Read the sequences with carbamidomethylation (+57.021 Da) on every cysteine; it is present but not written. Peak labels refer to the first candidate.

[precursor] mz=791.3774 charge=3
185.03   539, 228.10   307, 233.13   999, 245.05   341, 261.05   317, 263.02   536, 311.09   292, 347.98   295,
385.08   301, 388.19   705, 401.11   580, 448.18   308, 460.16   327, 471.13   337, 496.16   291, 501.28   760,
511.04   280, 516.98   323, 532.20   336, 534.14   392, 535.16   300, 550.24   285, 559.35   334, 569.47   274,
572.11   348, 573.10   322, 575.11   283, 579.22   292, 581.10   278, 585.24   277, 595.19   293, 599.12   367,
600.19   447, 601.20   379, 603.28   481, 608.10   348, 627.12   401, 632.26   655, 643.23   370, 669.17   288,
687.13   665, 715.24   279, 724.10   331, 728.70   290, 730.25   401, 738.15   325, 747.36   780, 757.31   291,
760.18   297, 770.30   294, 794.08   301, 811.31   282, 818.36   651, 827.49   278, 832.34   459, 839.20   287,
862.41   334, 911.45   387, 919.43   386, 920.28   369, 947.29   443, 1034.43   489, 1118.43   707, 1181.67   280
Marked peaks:
- y4+, 388.19
- y5+, 501.28
- y6+, 632.26
- y7+, 747.36
- y8+, 818.36
- y9+, 919.43
- y10+, 1034.43
- y14++, 757.31
- b2+, 261.05
- b5+, 532.20
- b10+, 947.29
- y2-H2O+, 228.10
- b6-H2O+, 643.23
- b7-NH3+, 715.24
- a2+, 233.13
Candidate: IFPSSEAGASLMM[+15.9949]DTADMLAAVK
Estimated confidence: leaning, 75%
Other possibilities: IFPSSEAGASLM[+15.9949]MDTADMLAAVK - doubtful, 25%
Organism: Trichodesmium erythraeum | Precursor neutral mass: 2371.110 Da

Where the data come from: Sample origin: Trichodesmium erythraeum IMS101. Sample conditions: strain: IMS101. The peptides result from digestion with trypsin. The instrument was Orbitrap Fusion. Low-resolution MS/MS; allow 0.5 m/z on fragment masses.